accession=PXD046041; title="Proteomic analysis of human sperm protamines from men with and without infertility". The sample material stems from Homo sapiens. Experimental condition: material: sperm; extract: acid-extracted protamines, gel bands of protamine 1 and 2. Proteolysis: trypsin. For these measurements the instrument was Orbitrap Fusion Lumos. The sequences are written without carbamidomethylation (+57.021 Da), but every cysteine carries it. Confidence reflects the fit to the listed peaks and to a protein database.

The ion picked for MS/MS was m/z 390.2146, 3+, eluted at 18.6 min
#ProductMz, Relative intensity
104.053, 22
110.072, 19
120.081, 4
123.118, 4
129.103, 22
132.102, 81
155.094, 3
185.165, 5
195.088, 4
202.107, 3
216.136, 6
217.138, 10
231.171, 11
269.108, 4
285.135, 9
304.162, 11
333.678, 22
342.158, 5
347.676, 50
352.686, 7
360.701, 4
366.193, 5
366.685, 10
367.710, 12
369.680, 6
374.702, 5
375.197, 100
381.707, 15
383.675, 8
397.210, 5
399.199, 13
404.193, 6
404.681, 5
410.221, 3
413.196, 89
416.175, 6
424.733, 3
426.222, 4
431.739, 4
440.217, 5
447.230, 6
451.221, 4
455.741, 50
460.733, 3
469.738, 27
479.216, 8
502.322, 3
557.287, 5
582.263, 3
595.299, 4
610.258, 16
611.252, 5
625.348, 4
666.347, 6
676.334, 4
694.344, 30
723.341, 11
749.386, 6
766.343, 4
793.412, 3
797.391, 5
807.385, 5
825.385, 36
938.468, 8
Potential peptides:
- SKGHFHMIVI - 0.99
PTMs: none | Calculated mass: 1167.6223 Da | Mass error: -0.3 ppm | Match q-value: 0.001 | Protein's organism: Homo sapiens
Fragment matches: 104.05 (M immonium), 110.07 (H immonium), 120.08 (F immonium), 132.10 (y1), 195.09 (GH internal), 216.14 (b2), 231.17 (y2), 269.11 (HM internal), 285.14 (HF internal), 342.16 (GHF internal), 347.68 (b6++), 404.19 (b7-H2O++), 404.68 (b7-NH3++), 410.22 (b4), 413.20 (b7++), 416.18 (FHM internal), 460.73 (b8-H2O++), 469.74 (b8++), 479.22 (GHFH internal), 557.29 (b5), 666.35 (a6), 676.33 (b6-H2O), 694.34 (b6), 797.39 (a7), 825.39 (b7), 938.47 (b8)